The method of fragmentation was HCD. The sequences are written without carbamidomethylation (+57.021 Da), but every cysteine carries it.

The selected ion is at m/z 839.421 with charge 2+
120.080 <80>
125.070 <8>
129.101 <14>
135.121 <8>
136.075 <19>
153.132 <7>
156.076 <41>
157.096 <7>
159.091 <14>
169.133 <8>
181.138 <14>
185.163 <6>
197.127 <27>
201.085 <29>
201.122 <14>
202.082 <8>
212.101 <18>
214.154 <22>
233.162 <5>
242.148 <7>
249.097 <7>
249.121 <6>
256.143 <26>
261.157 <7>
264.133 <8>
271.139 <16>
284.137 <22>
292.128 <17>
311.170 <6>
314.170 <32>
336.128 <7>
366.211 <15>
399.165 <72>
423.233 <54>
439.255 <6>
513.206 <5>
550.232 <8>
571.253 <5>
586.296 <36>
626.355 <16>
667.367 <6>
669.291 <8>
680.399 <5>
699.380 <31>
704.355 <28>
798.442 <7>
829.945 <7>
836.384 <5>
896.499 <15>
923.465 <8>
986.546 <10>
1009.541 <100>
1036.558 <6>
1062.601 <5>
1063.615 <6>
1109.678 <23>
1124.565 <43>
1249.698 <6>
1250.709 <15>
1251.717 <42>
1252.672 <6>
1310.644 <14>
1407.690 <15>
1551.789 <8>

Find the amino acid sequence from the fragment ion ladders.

Precursor m/z 839.421, charge 2+, neutral mass 1676.827 Da.

In the y series, reading runs from the C-terminus and begins at water plus a proton (19.018):
y1 156.076: +137.058 = H
y3 366.211: +210.135 = a gap consistent with L/I + P
y4 423.233: +57.022 = G
y5 586.296: +163.063 = Y
y6 699.380: +113.084 = L/I
y7 798.442: +99.062 = V
y9 1009.541: +211.099 = a gap consistent with N + P
y10 1124.565: +115.024 = D
y11 1310.644: +186.079 = W
y12 1407.690: +97.046 = P
The gap from the last y ion to the whole peptide (MH+) is 270.14, which corresponds to a gap consistent with N + R

b series, N-terminal end first, starting from the mass of a proton (1.007):
b? 157.096: +156.089 = a gap consistent with R, or G + V
b? 271.139: +114.043 = N
b? 669.291: +398.152 = a gap, left open

Result: [156.089]NPWD[211.099]VLYG[210.135]H, incomplete where a mass is shown. I and L are not distinguished.

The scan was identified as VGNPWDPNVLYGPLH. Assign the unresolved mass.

156.089 Da is VG, whose residues add up to 156.090.
211.099 Da is PN, whose residues add up to 211.096.
210.135 Da is PL, whose residues add up to 210.137.
Whole peptide: calculated 1676.831 Da, measured 1676.827.

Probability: 0.99
Identified fragments: 1009.541 is y9, 399.165 is internal-PWD, 423.233 is y4, 1124.565 is y10, 156.076 is y1, 586.296 is y5, 699.380 is y6, 704.355 is y12(2+), 256.143 is internal-PW-28, 284.137 is internal-PW, 136.075 is Y immonium, 212.101 is internal-NP, 271.139 is b3, 366.211 is y3, 1407.690 is y12, 129.101 is a2, 1310.644 is y11, 159.091 is W immonium, 669.291 is b6, 157.096 is b2, 798.442 is y7, 311.170 is internal-PNV, 513.206 is internal-NPWD